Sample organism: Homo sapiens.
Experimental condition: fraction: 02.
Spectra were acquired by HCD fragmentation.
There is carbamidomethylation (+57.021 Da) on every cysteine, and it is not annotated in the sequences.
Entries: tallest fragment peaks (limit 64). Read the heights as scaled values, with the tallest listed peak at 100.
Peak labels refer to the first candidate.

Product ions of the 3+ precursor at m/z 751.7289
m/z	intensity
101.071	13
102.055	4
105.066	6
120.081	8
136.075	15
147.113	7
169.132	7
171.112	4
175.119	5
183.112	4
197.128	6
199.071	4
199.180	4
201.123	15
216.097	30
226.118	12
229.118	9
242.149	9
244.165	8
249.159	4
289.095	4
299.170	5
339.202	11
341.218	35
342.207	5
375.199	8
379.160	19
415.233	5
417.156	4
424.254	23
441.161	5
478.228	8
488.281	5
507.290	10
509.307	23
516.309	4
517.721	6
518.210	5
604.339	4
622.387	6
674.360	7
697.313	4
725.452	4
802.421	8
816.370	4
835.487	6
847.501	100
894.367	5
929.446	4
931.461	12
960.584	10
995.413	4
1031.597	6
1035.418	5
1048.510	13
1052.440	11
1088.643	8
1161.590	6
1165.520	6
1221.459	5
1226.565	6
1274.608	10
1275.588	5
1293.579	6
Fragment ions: {"y1 +K": 147.11, "y2 +P": 244.17, "y3 +P": 341.22, "y3^2": 171.11, "y5 +PA": 509.31, "y6 +L": 622.39, "y8 +PQ": 847.50, "y8^2": 424.25, "y9 +I": 960.58, "y10 +Q": 1088.64, "b2 +SQ": 216.10, "b3 +Y": 379.16, "b4 +V": 478.23, "b7 +CQQ": 894.37, "b8 +T": 995.41, "b9 +G": 1052.44, "b10 +L": 1165.52, "b11 +Q": 1293.58, "b2-NH3": 199.07, "b9-NH3": 1035.42, "b11-H2O": 1275.59, "internal PQ": 226.12, "internal LQ": 242.15, "internal CQ": 289.10, "internal GLQ": 299.17, "internal QIP": 339.20, "internal CQQ": 417.16, "internal PQLPA": 507.29, "internal PQLPAP": 604.34, "imm(Q)": 101.07, "imm(Y)": 136.08}
Interpretation: SQYVCQQTGLQIPQLPAPPK (near certain)
PTMs: only the fixed ones
Elemental formula: C100H161N27O30S
Precursor error: +1.1 ppm
Intensity explained: 66%
Protein: MICOS complex subunit MIC13 (MICOS13, Q5XKP0)
Residues: 56-75
Organism: Homo sapiens
Neutral mass: 2252.165 Da
Stretches of unproven order: S1-Q2, C5-Q7, P13-Q14, P16-A17